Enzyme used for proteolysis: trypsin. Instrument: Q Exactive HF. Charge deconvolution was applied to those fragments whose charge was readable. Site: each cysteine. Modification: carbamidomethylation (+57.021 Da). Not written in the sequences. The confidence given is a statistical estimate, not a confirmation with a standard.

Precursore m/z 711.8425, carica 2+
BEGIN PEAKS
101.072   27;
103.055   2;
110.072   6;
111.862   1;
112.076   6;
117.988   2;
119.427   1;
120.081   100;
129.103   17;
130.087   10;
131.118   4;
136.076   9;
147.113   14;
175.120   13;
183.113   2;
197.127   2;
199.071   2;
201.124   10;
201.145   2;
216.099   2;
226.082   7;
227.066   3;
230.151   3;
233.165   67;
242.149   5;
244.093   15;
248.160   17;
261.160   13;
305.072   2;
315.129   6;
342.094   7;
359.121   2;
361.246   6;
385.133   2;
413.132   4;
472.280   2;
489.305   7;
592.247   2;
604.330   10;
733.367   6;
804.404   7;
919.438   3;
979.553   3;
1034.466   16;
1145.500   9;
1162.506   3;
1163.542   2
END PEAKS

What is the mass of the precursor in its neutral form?
The neutral mass is 1421.670 Da, from (m/z − 1.00728) × 2.

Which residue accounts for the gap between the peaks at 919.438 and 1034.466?
The interval measures 115.028 and matches aspartate (D), residue mass 115.027.

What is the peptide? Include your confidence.
FLQDDAEDQITK
Est. probability: 0.99

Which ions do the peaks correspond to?
120.081 → Imm-F
233.165 → a2
101.072 → Imm-Q
248.160 → y2
129.103 → y1-H2O
1034.466 → y9
244.093 → internal QD
147.113 → y1
261.160 → b2
604.330 → y5
130.087 → y1-NH3
1145.500 → y10-NH3
489.305 → y4
804.404 → y7
733.367 → y6
361.246 → y3
242.149 → internal LQ
919.438 → y8
1162.506 → y10
230.151 → y2-H2O
216.099 → internal QD-CO
472.280 → y4-NH3
359.121 → internal QDD

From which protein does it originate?
DUF1760-domain-containing protein (SMACR_06706, A0A8S8ZS71), residues 369 to 380.